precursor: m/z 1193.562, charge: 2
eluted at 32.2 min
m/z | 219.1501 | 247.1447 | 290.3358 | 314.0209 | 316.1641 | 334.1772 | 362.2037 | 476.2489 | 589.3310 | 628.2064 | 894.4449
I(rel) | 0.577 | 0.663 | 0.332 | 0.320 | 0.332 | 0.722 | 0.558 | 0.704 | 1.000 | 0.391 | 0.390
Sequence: FVSIDTSQNEDFDEAVLNTNK [0.90]
Formula: C102H156N26O40; Calculated monoisotopic mass: 2385.0972 Da; Cleavages seen: 5 of 20; Residues whose order the peaks leave open: F1-V2, I4-V16, T19-K21
Peak annotations: {"y5": 589.3310, "b3": 334.1772, "y4": 476.2489, "b2": 247.1447, "a2": 219.1501, "y3": 362.2037, "b3-H2O": 316.1641}

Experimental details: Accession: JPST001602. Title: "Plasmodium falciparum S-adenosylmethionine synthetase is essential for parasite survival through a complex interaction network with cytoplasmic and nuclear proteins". The sample: organism: Plasmodium falciparum; strain: NF54; extract: streptavidin pull-down of biotinylated proteins; method: nanoLC-MS/MS Orbitrap Exploris 480 DDA positive mode. enzyme=trypsin. The data were collected using HCD fragmentation.